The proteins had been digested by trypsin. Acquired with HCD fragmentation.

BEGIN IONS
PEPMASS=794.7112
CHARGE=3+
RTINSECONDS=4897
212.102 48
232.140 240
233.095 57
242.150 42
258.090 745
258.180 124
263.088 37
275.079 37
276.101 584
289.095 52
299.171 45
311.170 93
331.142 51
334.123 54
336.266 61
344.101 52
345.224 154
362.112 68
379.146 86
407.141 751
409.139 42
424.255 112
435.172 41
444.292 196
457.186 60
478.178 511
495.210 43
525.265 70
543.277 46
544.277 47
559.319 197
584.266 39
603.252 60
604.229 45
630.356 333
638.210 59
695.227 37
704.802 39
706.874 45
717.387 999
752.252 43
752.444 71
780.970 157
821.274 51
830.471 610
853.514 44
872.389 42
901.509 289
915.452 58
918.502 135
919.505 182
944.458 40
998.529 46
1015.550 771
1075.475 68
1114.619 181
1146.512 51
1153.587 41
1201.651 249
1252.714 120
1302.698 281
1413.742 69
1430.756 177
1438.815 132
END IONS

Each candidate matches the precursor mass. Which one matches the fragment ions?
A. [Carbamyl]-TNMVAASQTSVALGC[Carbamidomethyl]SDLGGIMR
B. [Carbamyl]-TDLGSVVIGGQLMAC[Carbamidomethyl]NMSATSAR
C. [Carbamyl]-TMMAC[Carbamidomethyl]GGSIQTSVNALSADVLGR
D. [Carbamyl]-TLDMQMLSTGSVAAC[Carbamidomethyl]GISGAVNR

The answer is C.

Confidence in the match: 0.99
Explained peaks:
232.140,y2
242.150,IQ internal
258.090,b2-H2O
263.088,MM internal
275.079,C[Carbamidomethyl]GG internal
276.101,b2
289.095,AC[Carbamidomethyl]G internal
299.171,NAL internal
334.123,MMA internal
345.224,y3
362.112,C[Carbamidomethyl]GGS internal
379.146,a3
407.141,b3
444.292,y4
478.178,b4
559.319,y5
630.356,y6
638.210,b5
695.227,b6
706.874,y14-H2O++
717.387,y7
752.252,b7
821.274,b8-H2O
830.471,y8
901.509,y9
944.458,y19-NH3++
998.529,y10-NH3
1015.550,y10
1114.619,y11
1201.651,y12
1302.698,y13
1413.742,y14-NH3
1430.756,y14